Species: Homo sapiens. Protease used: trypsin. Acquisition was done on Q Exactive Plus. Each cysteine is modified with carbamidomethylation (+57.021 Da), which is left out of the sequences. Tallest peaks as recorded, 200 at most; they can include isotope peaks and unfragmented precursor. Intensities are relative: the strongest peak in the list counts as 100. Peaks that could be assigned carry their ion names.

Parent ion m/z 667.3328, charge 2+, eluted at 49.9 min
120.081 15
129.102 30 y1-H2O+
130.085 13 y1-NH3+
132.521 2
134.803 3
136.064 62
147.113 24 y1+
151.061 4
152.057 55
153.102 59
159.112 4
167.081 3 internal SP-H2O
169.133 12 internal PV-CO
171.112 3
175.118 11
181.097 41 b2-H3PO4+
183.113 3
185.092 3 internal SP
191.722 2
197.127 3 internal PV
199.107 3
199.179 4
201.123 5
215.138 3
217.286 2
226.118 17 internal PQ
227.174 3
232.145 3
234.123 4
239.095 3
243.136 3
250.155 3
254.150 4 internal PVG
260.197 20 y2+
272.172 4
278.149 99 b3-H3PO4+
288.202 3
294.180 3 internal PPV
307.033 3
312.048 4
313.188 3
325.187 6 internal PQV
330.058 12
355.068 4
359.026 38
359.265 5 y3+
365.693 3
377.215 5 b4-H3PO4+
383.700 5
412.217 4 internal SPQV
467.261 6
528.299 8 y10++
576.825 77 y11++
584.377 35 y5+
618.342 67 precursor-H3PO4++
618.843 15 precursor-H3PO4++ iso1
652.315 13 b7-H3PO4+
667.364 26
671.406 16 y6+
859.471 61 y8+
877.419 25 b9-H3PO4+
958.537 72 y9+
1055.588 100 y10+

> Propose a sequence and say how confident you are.
T[Phospho]PPVGMSPQVLK, 99%

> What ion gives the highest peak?
That peak, m/z 1055.588, is y10+: the last 10 residues (PVGMSPQVLK), charge 1+.